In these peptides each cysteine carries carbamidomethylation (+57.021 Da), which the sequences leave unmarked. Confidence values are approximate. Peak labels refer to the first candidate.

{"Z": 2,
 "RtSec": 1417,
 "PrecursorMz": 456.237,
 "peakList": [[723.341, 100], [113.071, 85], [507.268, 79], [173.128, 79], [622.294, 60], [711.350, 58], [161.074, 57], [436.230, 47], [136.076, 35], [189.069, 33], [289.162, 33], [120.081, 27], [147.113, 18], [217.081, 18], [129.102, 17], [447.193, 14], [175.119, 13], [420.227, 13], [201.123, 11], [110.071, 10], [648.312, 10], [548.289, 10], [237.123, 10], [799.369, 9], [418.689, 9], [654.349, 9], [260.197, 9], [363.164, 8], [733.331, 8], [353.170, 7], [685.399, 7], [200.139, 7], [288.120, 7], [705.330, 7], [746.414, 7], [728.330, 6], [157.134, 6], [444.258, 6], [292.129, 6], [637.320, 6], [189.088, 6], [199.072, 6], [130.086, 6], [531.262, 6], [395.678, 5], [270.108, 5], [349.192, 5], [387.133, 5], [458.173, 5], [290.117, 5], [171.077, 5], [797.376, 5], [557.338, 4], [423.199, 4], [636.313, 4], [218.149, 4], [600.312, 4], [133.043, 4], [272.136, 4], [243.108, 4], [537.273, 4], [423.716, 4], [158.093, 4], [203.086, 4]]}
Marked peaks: 129.102 [y1-H2O+] | 130.086 [y1-NH3+] | 136.076 [imm(Y)] | 147.113 [y1+] | 173.128 [a2+] | 200.139 [y2-H2O+] | 201.123 [b2+] | 218.149 [y2+] | 349.192 [y3+] | 363.164 [internal YQA] | 420.227 [y4+] | 531.262 [y5-NH3+] | 548.289 [y5+] | 711.350 [y6+]
Proposed sequence: SLYQAMAK (99%)
Formula: C40H66N10O12S | Theoretical neutral mass: 910.4582 Da | Bonds covered: 6 of 7 | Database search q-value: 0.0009 | Species: Mus musculus | Measured neutral mass: 910.459 Da | Residues whose order the peaks leave open: S1-L2

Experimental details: The origin of the sample is Mus musculus. Sample conditions: material: primary myoblasts; genotype: floxed control (Tnf flox); time: 2 days differentiation; extract: cytoplasmic protein fraction. The digest was prepared with trypsin. For these measurements the instrument was Orbitrap Exploris 480 and fragmentation was done by HCD.